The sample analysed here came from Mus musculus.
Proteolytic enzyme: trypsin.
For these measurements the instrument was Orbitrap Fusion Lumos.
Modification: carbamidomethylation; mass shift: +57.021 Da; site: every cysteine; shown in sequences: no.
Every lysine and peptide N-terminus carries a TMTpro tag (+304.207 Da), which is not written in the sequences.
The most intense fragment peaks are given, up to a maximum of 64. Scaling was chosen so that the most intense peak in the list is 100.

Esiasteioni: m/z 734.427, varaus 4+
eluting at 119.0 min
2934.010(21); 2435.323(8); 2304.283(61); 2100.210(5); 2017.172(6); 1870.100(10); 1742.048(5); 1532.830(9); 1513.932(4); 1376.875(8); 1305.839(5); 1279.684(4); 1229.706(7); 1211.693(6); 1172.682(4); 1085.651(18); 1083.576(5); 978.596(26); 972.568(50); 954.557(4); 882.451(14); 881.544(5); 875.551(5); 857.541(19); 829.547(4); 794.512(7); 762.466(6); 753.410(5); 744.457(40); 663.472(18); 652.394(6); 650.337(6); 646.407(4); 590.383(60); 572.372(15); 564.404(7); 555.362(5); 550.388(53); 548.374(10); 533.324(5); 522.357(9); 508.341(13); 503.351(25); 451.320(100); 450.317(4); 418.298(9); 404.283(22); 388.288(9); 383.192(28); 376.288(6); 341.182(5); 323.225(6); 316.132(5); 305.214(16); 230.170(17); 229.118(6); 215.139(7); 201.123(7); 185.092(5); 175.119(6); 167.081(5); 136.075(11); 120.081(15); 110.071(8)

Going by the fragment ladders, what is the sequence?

The precursor ion (m/z 734.427, charge 4+) has a neutral mass of 2933.679 Da.

y ions in order from the C-terminus, measured from water plus a proton (19.018):
y1 451.320: +432.302 = K(+304.21)
y2 550.388: +99.068 = V
y3 663.472: +113.084 = L/I
y4 794.512: +131.040 = M
y5 881.544: +87.032 = S
y6 978.596: +97.052 = P
MH+ minus the last y ion: 1956.09 = an unread stretch

The b ions, taken from the N-terminus, build up from a proton (1.007):
b1 404.283: +403.276 = V with the terminal +304.21
b2 503.351: +99.068 = V
b3 590.383: +87.032 = S
b5 744.457: +154.074 = a gap (could be G + P, in either order)
b6 857.541: +113.084 = L/I
b7 972.568: +115.027 = D
b8 1085.651: +113.083 = L/I
b9 1172.682: +87.031 = S
b10 1229.706: +57.024 = G

Joining the ladders at b 1229.706 and y 978.596: 727.39 = an unread stretch

Combined: VVS<gap 154.074>LDLSG<gap 727.39>PSMLVK. These steps give only the mass of each gap. Each L may be isoleucine.

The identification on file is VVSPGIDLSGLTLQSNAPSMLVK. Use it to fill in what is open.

154.074 Da is PG, whose residues add up to 154.074.
727.39 Da is LTLQSNA, whose residues add up to 727.386.
Whole peptide: calculated 2933.676 Da, measured 2933.679.

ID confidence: very strong
Assigned peaks: y1 = 451.320 | y2 = 550.388 | y3 = 663.472 | y4 = 794.512 | y5 = 881.544 | y6 = 978.596 | b1 = 404.283 | b2 = 503.351 | b3 = 590.383 | b5 = 744.457 | b6 = 857.541 | b7 = 972.568 | b8 = 1085.651 | b9 = 1172.682 | b10 = 1229.706 | b3-H2O = 572.372 | b7-H2O = 954.557 | b10-H2O = 1211.693 | a1 = 376.288 | a6 = 829.547 | internal-SP-H2O = 167.081 | internal-SP = 185.092 | internal-LS = 201.123 | internal-LT = 215.139 | internal-ID = 229.118 | internal-PSM = 316.132 | internal-VSPG = 341.182 | internal-PGID = 383.192 | tag ion = 305.214